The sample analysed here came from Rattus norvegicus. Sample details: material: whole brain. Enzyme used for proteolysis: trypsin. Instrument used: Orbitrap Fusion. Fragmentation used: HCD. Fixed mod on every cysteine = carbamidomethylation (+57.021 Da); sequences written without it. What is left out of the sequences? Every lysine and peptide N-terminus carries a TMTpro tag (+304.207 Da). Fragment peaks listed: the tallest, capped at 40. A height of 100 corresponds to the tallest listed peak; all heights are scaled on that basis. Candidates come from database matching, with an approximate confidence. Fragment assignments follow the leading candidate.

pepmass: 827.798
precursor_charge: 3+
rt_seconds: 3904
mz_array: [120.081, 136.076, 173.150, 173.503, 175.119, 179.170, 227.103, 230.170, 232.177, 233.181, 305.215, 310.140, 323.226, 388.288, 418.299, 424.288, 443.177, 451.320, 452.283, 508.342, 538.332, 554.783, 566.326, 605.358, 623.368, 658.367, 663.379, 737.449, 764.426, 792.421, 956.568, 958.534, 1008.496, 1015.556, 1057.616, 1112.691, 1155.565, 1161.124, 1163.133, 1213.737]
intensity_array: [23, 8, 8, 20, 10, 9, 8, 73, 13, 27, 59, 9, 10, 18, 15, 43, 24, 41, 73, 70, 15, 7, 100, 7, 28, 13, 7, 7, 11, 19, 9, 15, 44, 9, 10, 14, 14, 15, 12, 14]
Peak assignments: 451.320 (y1), 508.342 (y2), 623.368 (y3), 1112.691 (y5), 1213.737 (y6), 737.449 (y8^2), 958.534 (y12^2), 1015.556 (y13^2), 452.283 (b1), 566.326 (b2), 663.379 (b3), 792.421 (b4), 1008.496 (b6), 1155.565 (b7), 605.358 (y3-18), 424.288 (a1), 538.332 (a2), 764.426 (a4), 227.103 (internal PE), 443.177 (internal PETD), 120.081 (imm F), 305.215 (tag ion)
Proposed peptide: FNPETDFLTGKDGK (very strong, 99%)
Theoretical neutral mass: 2480.3733 Da
Matched intensity: 69%
Cleavages seen: 11 of 13
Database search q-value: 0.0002
Protein: Aconitate hydratase, mitochondrial (Aco2, Q9ER34)
Taxon: Rattus norvegicus
Measured neutral mass: 2480.372 Da
Order taken from the database: T5-D6, G10-K11